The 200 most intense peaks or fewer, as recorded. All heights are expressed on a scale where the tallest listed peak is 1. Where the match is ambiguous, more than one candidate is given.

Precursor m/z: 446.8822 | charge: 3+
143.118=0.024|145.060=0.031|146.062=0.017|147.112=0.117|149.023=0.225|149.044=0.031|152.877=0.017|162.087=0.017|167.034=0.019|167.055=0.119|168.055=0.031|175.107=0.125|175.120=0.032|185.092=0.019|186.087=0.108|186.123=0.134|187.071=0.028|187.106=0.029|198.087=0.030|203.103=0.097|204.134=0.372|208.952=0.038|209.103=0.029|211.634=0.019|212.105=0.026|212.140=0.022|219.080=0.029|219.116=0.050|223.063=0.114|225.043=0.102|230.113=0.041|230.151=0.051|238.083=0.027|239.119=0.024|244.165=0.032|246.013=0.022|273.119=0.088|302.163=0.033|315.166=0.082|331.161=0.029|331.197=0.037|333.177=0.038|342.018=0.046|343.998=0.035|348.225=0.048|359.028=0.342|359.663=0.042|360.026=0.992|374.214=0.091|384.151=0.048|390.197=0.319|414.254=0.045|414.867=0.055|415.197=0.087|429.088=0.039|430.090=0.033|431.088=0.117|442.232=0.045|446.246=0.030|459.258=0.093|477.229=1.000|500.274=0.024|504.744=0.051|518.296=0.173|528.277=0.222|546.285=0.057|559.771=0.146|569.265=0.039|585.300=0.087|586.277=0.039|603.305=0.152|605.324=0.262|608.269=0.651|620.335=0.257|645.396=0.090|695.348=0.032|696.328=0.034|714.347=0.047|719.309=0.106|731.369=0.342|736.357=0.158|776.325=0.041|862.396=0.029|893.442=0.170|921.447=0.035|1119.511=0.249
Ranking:
1. KTTQSGQMSGEGK | 99%
Mods: none
Elemental formula: C52H91N17O22S
Error: +0.2 ppm
Share of listed intensity explained: 52%
Bond coverage: 11 of 12
Ion assignments: internal-SG = 145.06, y1 = 147.11, internal-TT-CO = 175.11, internal-TT-H2O = 185.09, internal-GQ = 186.09, y2-H2O = 186.12, internal-GE = 187.07, y2-NH3 = 187.11, internal-TT = 203.10, y2 = 204.13, b2-H2O = 212.14, internal-MS = 219.08, y5-H2O++ = 230.11, b2 = 230.15, y5++ = 239.12, internal-QSG = 273.12, b6++ = 302.16, y3-H2O = 315.17, internal-TTQ = 331.16, b3 = 331.20, y3 = 333.18, y7-H2O++ = 359.66, y4 = 390.20, b4-NH3 = 442.23, b4 = 459.26, y5 = 477.23, a5 = 518.30, b5-H2O = 528.28, b5 = 546.29, b6-H2O = 585.30, b6-NH3 = 586.28, b6 = 603.31, y6 = 608.27, b7-NH3 = 714.35, y7-NH3 = 719.31, b7 = 731.37, y8-NH3 = 776.33, b8 = 862.40

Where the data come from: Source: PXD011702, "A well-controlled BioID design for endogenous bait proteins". The specimen is from Homo sapiens. Experimental condition: strain: HCT116; material: cells; treatment: doxorubicin and biotin; dose: doxorubicin 1 µM; biotin 50 µM; time: 24 h; medium: McCoy's 5A with dialyzed FBS; extract: streptavidin enrichment of biotinylated proteins. The digestion used trypsin. Instrument for these spectra: Q Exactive. Multiply charged fragments may be listed at their singly charged m/z, since the data were charge-deconvoluted.